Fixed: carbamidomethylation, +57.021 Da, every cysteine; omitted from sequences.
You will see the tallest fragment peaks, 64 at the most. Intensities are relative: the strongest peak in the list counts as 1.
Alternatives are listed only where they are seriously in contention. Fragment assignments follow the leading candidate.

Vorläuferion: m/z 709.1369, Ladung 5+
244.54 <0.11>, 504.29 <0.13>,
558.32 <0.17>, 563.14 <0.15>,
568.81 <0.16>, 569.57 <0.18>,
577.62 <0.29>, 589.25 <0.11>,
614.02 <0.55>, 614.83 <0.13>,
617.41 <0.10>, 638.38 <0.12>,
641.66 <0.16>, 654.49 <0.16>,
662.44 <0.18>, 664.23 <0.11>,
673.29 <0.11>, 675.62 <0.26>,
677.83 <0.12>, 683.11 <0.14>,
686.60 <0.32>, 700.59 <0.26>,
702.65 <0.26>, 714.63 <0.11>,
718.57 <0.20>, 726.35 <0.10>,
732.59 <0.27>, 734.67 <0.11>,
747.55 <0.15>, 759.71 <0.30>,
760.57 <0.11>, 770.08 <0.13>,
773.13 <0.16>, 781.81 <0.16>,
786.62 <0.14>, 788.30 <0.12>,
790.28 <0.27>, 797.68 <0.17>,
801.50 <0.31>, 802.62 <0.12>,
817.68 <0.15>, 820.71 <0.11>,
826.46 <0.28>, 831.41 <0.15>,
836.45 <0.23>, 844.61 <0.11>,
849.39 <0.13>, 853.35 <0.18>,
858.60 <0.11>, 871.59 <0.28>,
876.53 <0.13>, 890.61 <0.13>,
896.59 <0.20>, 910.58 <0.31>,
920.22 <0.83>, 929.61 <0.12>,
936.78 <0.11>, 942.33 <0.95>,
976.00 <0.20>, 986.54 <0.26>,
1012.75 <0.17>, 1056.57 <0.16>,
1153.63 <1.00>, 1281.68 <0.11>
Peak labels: y10+ (1153.63), y25+++ (942.33), y15++ (920.22), y15+++ (614.02), y19+++ or b14++ (759.71), y10++ (577.62), y14++ (871.59), y21+++ (826.46), y17+++ (675.62), b13++ (702.65), y8+ (896.59), b6+ (718.57), y6+ (662.44), b11++ (569.57), y17++ (1012.75), y11++ (641.66), y9+ (1056.57), b4+ (504.29), b15++ (788.30), b9+ (929.61), y11+ (1281.68), b5+ (617.41)
Rank 1: CNKTLTPGGHAEHDGKPYCHKPCYATLFGPK
P(correct): 0.99
Next best: none found
PTMs: only the fixed ones | Mass error: -0.2 ppm | Share of listed intensity explained: 50% | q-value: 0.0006 | Protein match: Cysteine-rich protein 2 (LOC110089733, A0A6J0V8W7) | Position in protein: 35-65 | Neutral mass: 3540.648 Da | Order not shown by the fragments: C1-T4, P7-G9, E12-H13, Y18-H20, Y24-A25, T26-K31

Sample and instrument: The sample material stems from Pogona vitticeps. Digestion was done with trypsin. The instrument in this experiment was Orbitrap Fusion Lumos. Fragment masses are of low resolution, good to about 0.5 m/z.